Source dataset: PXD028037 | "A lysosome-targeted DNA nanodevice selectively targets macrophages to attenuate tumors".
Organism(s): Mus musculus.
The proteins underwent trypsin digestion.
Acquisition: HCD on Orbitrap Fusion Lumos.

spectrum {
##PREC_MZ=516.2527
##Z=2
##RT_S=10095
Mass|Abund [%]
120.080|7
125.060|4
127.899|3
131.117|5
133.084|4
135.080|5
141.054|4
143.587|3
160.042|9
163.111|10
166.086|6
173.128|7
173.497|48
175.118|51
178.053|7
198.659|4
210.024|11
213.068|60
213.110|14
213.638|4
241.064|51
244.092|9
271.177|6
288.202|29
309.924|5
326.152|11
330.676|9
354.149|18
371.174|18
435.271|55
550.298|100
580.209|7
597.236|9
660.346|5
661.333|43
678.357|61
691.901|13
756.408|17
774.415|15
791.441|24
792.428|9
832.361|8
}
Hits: {"C(pyrocam)PLQDFLR": "75%", "another sequence or form": "25%"}
Precursor neutral mass: 1030.491 Da
Explained peaks:
Imm-F	120.080
y1+	175.118
a2+	213.068
b2+	241.064
QD internal	244.092
y2-NH3+	271.177
y2+	288.202
a3+	326.152
y5-H2O++	330.676
b3+	354.149
y3+	435.271
y4+	550.298
b5-NH3+	580.209
b5+	597.236
y5-H2O+	660.346
y5-NH3+	661.333
y5+	678.357
y6-NH3+	774.415
y6+	791.441